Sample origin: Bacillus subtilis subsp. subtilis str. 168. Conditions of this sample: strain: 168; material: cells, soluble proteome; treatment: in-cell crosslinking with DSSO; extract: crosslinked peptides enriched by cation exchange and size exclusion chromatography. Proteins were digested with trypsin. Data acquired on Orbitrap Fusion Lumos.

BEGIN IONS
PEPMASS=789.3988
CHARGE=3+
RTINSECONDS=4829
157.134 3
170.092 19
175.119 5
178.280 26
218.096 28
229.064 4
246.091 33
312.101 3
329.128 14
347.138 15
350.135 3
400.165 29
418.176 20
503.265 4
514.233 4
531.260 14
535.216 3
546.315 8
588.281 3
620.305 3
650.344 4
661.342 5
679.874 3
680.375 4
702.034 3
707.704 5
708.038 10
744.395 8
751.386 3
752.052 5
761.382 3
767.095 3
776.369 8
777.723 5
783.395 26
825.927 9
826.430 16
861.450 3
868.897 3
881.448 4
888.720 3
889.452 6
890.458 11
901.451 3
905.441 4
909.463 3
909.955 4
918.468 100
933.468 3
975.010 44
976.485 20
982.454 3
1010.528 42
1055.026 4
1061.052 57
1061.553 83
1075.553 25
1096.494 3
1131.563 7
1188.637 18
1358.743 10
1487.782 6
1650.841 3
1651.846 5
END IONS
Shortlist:
- NMTAIGQYEGIIVSLDDGKWR (prob. 0.99)
Mods: none | Theoretical neutral mass: 2365.1736 Da | Precursor error: +0.4 ppm | Explained intensity: 85% | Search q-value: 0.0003 | From protein: Surfactin synthase subunit 2 (srfAB, Q04747) | Position in protein: 1603-1623 | Taxon: Bacillus subtilis
Annotation:
175.119,y1
218.096,a2
229.064,b2-17
246.091,b2
329.128,b3-18
347.138,b3
350.135,internal-YEG
400.165,b4-18
418.176,b4
503.265,a5
514.233,b5-17
531.260,b5
546.315,y4
588.281,b6
661.342,y5
679.874,y12(2+)
680.375,y12(2+) M+1
707.704,y19(3+)
708.038,y19(3+) M+1
744.395,y13(2+)
751.386,y20(3+)
776.369,y6
783.395,p-18(3+)
825.927,y14(2+)
826.430,y14(2+) M+1
881.448,y15-17(2+)
889.452,y7
909.463,y16-18(2+)
909.955,y16-17(2+)
918.468,y16(2+)
975.010,y17(2+)
976.485,y8
1010.528,y18(2+)
1061.052,y19(2+)
1061.553,y19(2+) M+1
1075.553,y9
1188.637,y10
1358.743,y12
1487.782,y13
1650.841,y14
1651.846,y14 M+1